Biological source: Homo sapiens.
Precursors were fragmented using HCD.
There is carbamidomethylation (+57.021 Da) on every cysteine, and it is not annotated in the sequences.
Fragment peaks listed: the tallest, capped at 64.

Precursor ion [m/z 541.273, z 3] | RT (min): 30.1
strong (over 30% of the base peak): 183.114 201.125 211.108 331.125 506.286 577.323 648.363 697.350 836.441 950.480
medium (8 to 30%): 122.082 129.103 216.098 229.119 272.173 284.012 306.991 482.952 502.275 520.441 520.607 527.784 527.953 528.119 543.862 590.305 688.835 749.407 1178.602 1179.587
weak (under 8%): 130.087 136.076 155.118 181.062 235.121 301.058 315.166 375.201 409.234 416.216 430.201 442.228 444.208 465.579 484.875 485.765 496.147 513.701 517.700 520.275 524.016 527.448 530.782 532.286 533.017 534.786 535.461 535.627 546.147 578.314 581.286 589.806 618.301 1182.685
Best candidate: [+42.0106]-SVSQDLNSTAAPHPR 99%
Modifications: acetylation on the N-terminus
Molecular formula: C67H108N22O25
Calculated mass: 1620.7856 Da
Protein: Snurportin-1 (SNUPN, O95149)
Residues: 13-27
Neutral mass: 1620.797 Da
Residues whose order the peaks leave open: S1-V2, S3-Q4, P14-R15
What each peak is: 201.125 [a2], 211.108 [b2-H2O], 216.098 [internal SQ], 229.119 [b2], 235.121 [internal PH], 272.173 [y2], 315.166 [internal VSQ], 331.125 [internal SQD], 375.201 [y7++], 409.234 [y3], 416.216 [a4], 444.208 [b4], 506.286 [y4], 532.286 [y10++], 577.323 [y5], 581.286 [y11-NH3++], 589.806 [y11++], 648.363 [y6], 688.835 [y13-NH3++], 697.350 [y13++], 749.407 [y7], 836.441 [y8], 950.480 [y9], 1178.602 [y11]